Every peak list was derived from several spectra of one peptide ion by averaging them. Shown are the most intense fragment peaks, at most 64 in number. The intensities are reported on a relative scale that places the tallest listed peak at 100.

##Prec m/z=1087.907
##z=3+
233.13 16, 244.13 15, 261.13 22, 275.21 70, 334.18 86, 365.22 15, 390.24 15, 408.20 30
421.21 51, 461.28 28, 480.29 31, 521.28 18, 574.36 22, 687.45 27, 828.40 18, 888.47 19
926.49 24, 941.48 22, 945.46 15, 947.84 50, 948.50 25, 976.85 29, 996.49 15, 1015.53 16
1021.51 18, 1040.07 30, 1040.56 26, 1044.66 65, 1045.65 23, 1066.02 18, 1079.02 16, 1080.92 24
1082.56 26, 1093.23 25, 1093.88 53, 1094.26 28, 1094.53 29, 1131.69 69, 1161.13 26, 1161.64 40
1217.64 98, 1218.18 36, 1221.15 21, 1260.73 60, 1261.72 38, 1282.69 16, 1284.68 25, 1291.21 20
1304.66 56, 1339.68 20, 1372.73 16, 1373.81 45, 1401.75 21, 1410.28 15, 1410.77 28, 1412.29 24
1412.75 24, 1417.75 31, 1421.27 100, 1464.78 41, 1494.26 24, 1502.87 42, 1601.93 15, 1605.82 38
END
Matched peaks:
y2+ +KK	275.21
y3+ +D	390.24
y4+ +A	461.28
y5+ +L	574.36
y6+ +L	687.45
y9+ +PFI	1044.66
y10+ +S	1131.69
y11+ +E	1260.73
y12+ +L	1373.81
y13+ +E	1502.87
y14+ +V	1601.93
y19++	1040.07
y21++ +NK	1161.13
y23++ +FI	1291.21
y24++ +Y	1372.73
y25++ +P	1421.27
y26++ +S	1464.78
y26+++	976.85
b3+ +GYL	334.18
b4+ +S	421.21
b7+ +PYF	828.40
b8+ +I	941.48
b19++	1066.02
b27++	1494.26
y23-NH3++	1282.69
y25-NH3++	1412.75
int(PY-CO)	233.13
int(DK)	244.13
int(PY)	261.13
int(PYF)	408.20
int(PYFI)	521.28
y19++ 13C	1040.56
y9+ 13C	1045.65
y21++ 13C	1161.64
y11+ 13C	1261.72
Proposed sequence: GYLSPYFINKPETGAVELESPFILLADKK, carrying a sodium ion in place of a proton (+21.982 Da) at an undetermined site
ID confidence: near certain
Organism: Escherichia coli

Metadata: Material from Escherichia coli was analysed. Fragmentation | HCD.